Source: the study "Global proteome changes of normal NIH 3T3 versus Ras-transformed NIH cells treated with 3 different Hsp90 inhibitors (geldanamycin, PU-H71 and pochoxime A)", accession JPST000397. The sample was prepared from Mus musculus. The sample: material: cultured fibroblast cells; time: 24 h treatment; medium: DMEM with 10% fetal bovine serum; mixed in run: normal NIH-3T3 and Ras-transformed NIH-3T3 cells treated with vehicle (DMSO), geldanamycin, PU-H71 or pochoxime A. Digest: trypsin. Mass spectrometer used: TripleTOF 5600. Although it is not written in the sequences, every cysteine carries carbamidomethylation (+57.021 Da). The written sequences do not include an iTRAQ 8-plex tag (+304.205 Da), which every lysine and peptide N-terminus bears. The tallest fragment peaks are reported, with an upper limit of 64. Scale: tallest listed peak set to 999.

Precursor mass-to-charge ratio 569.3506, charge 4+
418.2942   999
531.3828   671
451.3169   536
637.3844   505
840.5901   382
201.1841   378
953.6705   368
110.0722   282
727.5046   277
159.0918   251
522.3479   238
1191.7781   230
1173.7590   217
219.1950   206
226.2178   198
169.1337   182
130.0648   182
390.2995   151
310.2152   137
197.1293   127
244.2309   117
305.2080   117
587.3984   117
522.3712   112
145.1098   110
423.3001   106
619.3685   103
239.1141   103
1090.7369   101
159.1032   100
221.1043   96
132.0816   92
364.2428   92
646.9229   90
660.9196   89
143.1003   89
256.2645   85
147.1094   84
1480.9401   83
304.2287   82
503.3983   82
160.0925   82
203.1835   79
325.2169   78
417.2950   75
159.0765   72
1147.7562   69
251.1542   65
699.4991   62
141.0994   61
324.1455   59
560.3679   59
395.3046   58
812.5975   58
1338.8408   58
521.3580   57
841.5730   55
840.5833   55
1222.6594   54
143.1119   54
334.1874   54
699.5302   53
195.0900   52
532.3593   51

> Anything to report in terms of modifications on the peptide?
None.

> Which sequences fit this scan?
LLPVLIHTFWIDAK
Estimated probability: 99%

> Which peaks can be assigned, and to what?
ion	m/z
H immonium	110.0722
W immonium	159.0918
int PV-28	169.1337
int PV	197.1293
int HT-18	221.1043
int HT	239.1141
int LPV	310.2152
a1	390.2995
b1	418.2942
int LPVL	423.3001
y1	451.3169
y2	522.3479
b2	531.3828
b8-18(2+)	587.3984
y3-18	619.3685
y3	637.3844
b9-18(2+)	660.9196
b4	727.5046
b5	840.5833
b6	953.6705
b7	1090.7369
b8-18	1173.7590
b8	1191.7781
b9	1338.8408

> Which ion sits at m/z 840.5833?
m/z 840.5833 is due to b5, that is, the first 5 residues (LLPVL), charge 1+.

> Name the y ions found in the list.
y1, y2 and y3.

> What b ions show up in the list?
b1, b2, b4, b5, b6, b7, b8 and b9.

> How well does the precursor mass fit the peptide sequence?
Using the theoretical m/z of 569.3513, one obtains an error of -1.2 ppm.